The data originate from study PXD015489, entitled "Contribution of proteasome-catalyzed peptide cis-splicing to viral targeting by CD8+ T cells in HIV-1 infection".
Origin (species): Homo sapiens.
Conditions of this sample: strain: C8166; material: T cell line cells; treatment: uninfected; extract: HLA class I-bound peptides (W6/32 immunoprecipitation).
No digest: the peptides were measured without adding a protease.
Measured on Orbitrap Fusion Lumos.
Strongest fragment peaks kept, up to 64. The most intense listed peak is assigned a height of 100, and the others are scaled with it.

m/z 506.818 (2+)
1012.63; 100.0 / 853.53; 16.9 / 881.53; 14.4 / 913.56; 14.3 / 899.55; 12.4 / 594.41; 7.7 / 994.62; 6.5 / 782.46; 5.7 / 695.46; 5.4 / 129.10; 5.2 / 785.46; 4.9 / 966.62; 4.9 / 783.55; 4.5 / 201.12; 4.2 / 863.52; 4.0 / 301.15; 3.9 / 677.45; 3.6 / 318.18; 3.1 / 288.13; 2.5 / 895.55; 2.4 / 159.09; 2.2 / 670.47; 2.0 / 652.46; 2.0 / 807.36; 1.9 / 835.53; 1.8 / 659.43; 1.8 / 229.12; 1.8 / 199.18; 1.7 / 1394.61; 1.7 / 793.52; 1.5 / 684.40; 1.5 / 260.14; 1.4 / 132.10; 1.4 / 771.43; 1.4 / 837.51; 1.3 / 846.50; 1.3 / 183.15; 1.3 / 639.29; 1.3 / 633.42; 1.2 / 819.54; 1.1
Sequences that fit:
#1 VPRLKTWL (99%)
Chemical formula: C49H81N13O10 | Explained intensity: 64% | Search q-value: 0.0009 | Source protein: Protein kish-B (TMEM167B, Q9NRX6) | Location: 27-34 | Taxon: Homo sapiens | Measured neutral mass: 1011.621 Da
Fragment assignments: y1+ at 132.10; y2+ at 318.18; y7+ at 913.56; b5+ at 594.41; b6+ at 695.46; b7+ at 881.53; y7-H2O+ at 895.55; b6-H2O+ at 677.45; b7-H2O+ at 863.52; parent+ at 1012.63; int. PRLKTW at 782.46; imm. W at 159.09